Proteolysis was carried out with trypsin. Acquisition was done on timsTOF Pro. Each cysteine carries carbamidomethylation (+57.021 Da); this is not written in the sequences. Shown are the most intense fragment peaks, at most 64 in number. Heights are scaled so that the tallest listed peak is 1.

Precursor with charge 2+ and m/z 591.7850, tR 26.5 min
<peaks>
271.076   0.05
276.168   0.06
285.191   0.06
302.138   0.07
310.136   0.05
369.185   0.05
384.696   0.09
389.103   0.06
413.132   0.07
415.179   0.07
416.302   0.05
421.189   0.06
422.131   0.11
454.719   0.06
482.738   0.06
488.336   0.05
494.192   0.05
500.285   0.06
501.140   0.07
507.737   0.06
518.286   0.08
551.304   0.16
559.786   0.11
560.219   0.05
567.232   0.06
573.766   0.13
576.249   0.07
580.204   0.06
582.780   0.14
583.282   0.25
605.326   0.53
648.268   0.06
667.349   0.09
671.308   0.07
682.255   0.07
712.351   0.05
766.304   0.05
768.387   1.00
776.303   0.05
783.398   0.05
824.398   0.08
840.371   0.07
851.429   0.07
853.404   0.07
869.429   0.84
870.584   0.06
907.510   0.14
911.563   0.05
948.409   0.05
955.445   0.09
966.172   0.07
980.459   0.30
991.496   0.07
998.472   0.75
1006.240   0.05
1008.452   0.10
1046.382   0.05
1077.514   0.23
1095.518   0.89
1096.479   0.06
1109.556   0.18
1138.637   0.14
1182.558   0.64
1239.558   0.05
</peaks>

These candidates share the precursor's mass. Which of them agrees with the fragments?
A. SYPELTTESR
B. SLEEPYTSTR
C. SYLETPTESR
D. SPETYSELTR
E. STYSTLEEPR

Candidate D, SPETYSELTR. b and y ions matched in the spectrum: 2 for A, 4 for B, 2 for C, 10 for D and 2 for E.

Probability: 99%
Matched peaks:
768.387  y6
1095.518  y9
869.429  y7
998.472  y8
1182.558  precursor
605.326  y5
980.459  y8-H2O
583.282  precursor-NH3^2
1077.514  y9-H2O
582.780  precursor-H2O^2
1008.452  b9
384.696  y6^2
518.286  y4
415.179  b4
851.429  y7-H2O
500.285  y4-H2O
276.168  y2
776.303  b7-H2O